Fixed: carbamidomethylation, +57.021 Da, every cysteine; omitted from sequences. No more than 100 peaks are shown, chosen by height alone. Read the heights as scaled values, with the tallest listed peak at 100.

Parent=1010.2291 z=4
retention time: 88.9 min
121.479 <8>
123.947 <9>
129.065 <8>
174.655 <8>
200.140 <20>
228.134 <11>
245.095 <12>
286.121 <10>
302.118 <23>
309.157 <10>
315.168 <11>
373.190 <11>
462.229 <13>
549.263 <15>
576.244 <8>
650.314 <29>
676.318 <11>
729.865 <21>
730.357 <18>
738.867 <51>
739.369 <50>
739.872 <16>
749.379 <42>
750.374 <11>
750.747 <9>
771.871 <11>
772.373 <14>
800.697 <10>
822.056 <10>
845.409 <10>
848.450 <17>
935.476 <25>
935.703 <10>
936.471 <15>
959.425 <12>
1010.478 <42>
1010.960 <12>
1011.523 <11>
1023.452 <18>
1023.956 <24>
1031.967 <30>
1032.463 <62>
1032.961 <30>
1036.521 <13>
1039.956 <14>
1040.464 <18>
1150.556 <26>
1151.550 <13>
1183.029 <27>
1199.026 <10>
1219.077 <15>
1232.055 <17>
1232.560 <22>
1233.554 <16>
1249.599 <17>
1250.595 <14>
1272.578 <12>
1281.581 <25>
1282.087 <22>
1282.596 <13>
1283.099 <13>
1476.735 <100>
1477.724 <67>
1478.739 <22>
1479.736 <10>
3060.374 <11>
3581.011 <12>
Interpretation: ALMGSFDDKVEDHGVVM[Oxidation]SQPM[Oxidation]GVVPGTANTSVVTSGETR
Chance of being right: 80%
Other possibilities: none close
Peak assignments: 1476.735 (y15) | 1032.463 (b19^2 M+1) | 738.867 (y15^2) | 739.369 (y15^2 M+1) | 749.379 (y7) | 1031.967 (b19^2) | 1032.961 (b19^2 M+2) | 650.314 (y6) | 1150.556 (y11) | 935.476 (y9) | 1281.581 (b24^2) | 1023.956 (b19-NH3^2 M+1) | 302.118 (int(PM[Oxidation]G)) | 1232.560 (b23^2 M+1) | 1282.087 (b24^2 M+1) | 729.865 (y15-H2O^2) | 730.357 (y15-NH3^2) | 1023.452 (b19-NH3^2) | 1232.055 (b23^2) | 848.450 (y8) | 739.872 (y15^2 M+2) | 549.263 (y5) | 1219.077 (y24^2) | 462.229 (y4) | 1036.521 (y10) | 1283.099 (b24^2 M+3) | 1151.550 (y11 M+1) | 1282.596 (b24^2 M+2) | 245.095 (int(PM[Oxidation])) | 959.425 (b18-NH3^2) | 1272.578 (b24-H2O^2) | 373.190 (b4)

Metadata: Proteolysis was carried out with trypsin. Fragmented by HCD.